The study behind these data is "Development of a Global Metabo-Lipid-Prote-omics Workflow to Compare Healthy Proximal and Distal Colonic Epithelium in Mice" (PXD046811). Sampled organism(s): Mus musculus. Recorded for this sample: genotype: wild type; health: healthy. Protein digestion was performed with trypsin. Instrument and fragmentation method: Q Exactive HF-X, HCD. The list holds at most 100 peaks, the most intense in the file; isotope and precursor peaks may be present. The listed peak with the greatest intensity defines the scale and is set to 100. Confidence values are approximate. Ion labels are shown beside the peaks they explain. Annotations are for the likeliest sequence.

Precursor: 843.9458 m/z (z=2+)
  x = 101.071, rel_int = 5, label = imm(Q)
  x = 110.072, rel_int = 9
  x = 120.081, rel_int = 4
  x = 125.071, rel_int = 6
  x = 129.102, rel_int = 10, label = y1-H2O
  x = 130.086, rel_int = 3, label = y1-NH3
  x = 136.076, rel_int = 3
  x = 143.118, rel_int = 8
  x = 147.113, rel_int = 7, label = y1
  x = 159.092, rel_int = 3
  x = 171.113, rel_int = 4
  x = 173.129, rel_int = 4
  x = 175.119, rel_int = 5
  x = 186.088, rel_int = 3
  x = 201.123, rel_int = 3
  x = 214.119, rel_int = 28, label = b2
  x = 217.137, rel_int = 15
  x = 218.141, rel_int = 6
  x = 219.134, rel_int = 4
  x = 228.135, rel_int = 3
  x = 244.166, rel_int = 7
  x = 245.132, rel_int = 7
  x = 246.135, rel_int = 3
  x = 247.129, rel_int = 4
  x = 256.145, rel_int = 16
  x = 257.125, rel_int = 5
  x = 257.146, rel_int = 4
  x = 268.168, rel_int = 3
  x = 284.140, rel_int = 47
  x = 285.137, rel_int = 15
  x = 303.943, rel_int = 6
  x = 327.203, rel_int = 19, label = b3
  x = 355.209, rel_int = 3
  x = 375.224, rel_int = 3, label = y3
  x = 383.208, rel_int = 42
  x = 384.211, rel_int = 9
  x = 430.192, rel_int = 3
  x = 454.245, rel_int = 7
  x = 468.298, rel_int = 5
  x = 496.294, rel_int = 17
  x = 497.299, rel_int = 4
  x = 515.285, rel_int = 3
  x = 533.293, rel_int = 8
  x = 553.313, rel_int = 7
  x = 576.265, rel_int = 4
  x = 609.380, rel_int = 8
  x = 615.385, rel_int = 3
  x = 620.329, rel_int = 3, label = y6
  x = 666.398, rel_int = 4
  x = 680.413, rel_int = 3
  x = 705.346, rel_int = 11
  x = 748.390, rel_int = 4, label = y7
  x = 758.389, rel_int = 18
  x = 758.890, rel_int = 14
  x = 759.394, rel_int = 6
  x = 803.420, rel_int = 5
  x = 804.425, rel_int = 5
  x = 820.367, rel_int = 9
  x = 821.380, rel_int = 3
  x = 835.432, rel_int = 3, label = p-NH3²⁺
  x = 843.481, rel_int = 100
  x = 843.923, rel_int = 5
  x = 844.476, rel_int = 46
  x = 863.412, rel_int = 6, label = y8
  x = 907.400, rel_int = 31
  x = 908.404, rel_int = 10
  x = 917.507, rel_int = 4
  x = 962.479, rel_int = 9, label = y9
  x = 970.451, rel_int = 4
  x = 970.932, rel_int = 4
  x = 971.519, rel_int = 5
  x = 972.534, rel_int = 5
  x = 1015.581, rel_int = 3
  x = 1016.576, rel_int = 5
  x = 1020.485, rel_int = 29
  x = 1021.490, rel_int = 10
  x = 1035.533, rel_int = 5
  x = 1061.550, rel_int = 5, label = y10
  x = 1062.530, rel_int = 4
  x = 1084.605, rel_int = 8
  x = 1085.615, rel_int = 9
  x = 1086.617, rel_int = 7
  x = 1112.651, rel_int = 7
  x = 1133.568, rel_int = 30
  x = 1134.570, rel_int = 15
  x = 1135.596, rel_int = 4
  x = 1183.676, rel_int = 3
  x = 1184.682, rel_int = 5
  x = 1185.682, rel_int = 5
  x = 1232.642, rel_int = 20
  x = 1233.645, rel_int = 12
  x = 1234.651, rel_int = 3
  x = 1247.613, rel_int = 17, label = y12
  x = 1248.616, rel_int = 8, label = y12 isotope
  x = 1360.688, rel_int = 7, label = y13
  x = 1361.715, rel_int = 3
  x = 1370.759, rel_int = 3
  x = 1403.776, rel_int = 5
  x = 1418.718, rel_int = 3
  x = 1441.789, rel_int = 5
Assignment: VNIIGEVVDQGSTDLK, 0.85
Precursor mass error: -3.9 ppm
Intensity explained: 14%
Bond coverage: 10 of 15
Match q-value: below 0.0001
Protein match: Gamma-adducin (Add3, Q9QYB5)
Protein's organism: Mus musculus
Neutral mass: 1685.877 Da
Order not fixed by the main ion series: V1-N2, G5-E6, G11-T13, D14-L15
Another precursor seems to contribute: AVPWVILSDGDGTVEK [z=2] - 171.113 b2; 268.168 b3; 454.245 b4; 533.293 y5; 553.313 b5; 666.398 b6; 705.346 y7; 820.367 y8; 907.400 y9; 1020.485 y10; 1133.568 y11; 1232.642 y12; 1418.718 y13